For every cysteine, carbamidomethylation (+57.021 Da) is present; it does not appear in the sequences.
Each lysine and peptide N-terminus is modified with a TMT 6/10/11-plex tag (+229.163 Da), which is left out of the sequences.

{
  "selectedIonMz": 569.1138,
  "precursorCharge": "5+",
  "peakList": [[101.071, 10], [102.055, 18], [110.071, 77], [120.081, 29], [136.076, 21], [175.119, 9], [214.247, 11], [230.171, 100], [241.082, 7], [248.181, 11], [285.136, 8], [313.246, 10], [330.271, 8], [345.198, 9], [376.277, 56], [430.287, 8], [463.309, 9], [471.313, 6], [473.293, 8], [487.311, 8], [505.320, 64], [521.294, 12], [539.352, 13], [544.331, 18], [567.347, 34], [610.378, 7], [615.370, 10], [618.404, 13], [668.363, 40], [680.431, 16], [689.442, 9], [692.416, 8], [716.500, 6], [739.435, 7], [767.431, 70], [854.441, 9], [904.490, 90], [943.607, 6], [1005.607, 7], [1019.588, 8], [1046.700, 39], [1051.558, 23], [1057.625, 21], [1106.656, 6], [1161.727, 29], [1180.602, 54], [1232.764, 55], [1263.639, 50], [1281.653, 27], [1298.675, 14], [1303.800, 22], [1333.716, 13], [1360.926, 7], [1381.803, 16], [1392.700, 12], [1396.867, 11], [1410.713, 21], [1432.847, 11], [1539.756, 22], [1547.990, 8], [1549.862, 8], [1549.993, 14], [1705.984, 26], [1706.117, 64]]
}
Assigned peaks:
376.277  y1 +K
505.320  y2 +E
618.404  y3 +I
689.442  y4 +A
1046.700  y5 +K
1161.727  y6 +D
1232.764  y7 +A
1303.800  y8 +A
1432.847  y9 +E
521.294  b3 +GYA
668.363  b4 +F
767.431  b5 +V
904.490  b6 +H
1051.558  b7 +F
1180.602  b8 +E
1281.653  b9 +T
487.311  y2-18
1263.639  b9-18
739.435  a5
285.136  int. HF
473.293  int. DK
544.331  int. ADK
615.370  int. AADK
101.071  imm(Q)
102.055  imm(E)
110.071  imm(H)
120.081  imm(F)
136.076  imm(Y)
230.171  tag ion
Proposed sequence: GYAFVHFETQEAADKAIEK
ID confidence: 99%
Could also be: none
Formula: C122[13C]12H204N27[15N]3O37; Monoisotopic mass: 2840.5317 Da; Intensity explained: 68%; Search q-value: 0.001; Protein's organism: Homo sapiens; Order not fixed by the main ion series: G1-A3

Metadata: Origin (species): Homo sapiens. Recorded for this sample: strain: iPSC line with NKX2-1 GFP and SFTPC tdTomato reporters; material: iPSC-derived alveolar epithelial type 2 cells; genotype: doxycycline-inducible KRAS G12D in AAVS1; extract: whole proteome; tmt mix: doxycycline vs vehicle. The proteins had been digested by trypsin. MS instrument: Q Exactive HF-X. Peaks come from MaxQuant's processed lists, in which most multiply charged fragments are given as 1+.